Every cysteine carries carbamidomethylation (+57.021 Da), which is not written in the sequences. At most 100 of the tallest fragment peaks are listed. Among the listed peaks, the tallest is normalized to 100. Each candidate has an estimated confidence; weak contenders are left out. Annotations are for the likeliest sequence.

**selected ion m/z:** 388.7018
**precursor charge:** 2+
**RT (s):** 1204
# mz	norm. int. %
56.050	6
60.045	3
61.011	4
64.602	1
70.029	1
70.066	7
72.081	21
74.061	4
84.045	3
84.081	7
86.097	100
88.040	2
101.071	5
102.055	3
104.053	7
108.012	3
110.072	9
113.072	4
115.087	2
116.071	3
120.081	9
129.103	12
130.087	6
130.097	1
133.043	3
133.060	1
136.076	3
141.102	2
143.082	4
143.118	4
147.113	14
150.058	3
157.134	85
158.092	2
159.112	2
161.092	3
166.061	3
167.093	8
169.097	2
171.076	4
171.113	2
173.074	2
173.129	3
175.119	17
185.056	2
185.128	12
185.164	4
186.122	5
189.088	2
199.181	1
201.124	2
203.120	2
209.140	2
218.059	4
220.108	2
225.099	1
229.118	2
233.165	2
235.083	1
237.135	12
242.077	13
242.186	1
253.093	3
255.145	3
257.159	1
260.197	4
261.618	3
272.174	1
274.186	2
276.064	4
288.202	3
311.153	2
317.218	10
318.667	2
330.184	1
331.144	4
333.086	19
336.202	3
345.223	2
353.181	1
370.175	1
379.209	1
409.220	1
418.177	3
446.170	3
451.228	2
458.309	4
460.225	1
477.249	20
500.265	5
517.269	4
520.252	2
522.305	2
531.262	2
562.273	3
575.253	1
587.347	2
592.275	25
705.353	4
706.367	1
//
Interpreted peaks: 84.081 K-NH3 immonium, 86.097 L/I immonium, 88.040 D immonium, 129.103 y1-H2O, 130.087 y1-NH3, 133.043 C(cam) immonium, 143.118 internal GL-CO, 147.113 y1, 157.134 a2, 171.113 internal GL, 185.128 b2, 201.124 internal LD-CO, 218.059 internal CG, 229.118 internal LD, 242.186 y2-H2O, 260.197 y2, 276.064 internal DC, 317.218 y3, 331.144 internal CGL, 333.086 internal DCG, 353.181 y6^2, 446.170 internal LDCG, 460.225 y4-NH3, 477.249 y4, 575.253 y5-NH3, 592.275 y5, 705.353 y6
Suggested sequence: ALDCGLK - 99%
PTMs: only the fixed ones
Formula: C32H57N9O11S
Theoretical neutral mass: 775.3898 Da
Precursor mass error: -1.0 ppm
Share of listed intensity explained: 57%
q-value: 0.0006
Source protein: Multifunctional protein CAD (CAD, P27708)
Organism: Homo sapiens
Measured neutral mass: 775.389 Da
Specificity: one end was not made by the enzyme

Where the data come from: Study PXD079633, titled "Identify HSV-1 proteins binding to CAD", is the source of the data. The biological material was derived from Homo sapiens. Conditions of this sample: strain: HEK293T; material: cell lysate; genotype: overexpression of Flag-tagged CAD; treatment: HSV-1 infection. Proteolytic enzyme: trypsin. Mass spectrometer Q Exactive, fragmentation HCD.